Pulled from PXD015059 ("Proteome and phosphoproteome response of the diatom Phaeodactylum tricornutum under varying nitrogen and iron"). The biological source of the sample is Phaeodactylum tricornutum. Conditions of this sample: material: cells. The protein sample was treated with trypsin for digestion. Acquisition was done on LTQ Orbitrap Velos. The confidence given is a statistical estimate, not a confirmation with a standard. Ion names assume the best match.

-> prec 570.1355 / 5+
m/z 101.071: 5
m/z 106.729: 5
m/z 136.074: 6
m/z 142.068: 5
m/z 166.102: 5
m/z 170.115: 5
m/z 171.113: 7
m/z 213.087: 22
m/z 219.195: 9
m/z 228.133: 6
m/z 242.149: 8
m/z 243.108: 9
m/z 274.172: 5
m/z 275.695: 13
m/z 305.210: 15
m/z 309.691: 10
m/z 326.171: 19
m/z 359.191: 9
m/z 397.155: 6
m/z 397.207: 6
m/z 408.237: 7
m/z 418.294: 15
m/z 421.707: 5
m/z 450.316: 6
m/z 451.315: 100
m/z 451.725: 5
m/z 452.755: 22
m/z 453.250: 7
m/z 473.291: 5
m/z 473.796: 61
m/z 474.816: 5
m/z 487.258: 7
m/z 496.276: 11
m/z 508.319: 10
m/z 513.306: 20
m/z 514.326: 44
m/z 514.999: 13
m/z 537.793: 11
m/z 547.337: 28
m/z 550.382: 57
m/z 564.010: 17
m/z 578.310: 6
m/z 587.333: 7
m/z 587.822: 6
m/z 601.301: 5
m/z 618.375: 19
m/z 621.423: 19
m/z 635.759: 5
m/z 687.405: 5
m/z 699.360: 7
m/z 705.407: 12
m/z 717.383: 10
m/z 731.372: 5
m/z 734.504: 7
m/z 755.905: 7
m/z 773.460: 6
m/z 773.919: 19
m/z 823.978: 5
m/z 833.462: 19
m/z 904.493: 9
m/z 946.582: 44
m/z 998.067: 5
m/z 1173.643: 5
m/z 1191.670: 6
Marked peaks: {"y1": 451.315, "y2": 550.382, "y2^2": 275.695, "y3": 621.423, "y4": 734.504, "y6": 946.582, "y6^2": 473.796, "b1": 418.294, "b2": 547.337, "b3": 618.375, "b4": 705.407, "b5": 833.462, "b6": 904.493, "b9-H2O": 1173.643, "int VA": 171.113, "int PD": 213.087, "int VQ": 228.133, "int VAA": 242.149, "int QN": 243.108, "int IPD": 326.171, "int ASTV": 359.191, "int AIPD": 397.207, "int PDLAV": 496.276, "Imm-Q": 101.071, "cleaved tag": 305.210}
Top candidate: [iTRAQ8plex]-LEASQASTVQNLVAAIPDLAVK[iTRAQ8plex]
Probability: 0.99
Not ruled out: n/a
Mods: an iTRAQ 8-plex tag on the N-terminus and an iTRAQ 8-plex tag on K22 | Precursor mass error: +1.3 ppm | Share of listed intensity explained: 60% | From protein: Uncharacterized protein (PTTT1_LOCUS49357, A0A8J9XCC0) | Species: Phaeodactylum tricornutum | Stretches of unproven order: S7-I16, P17-D18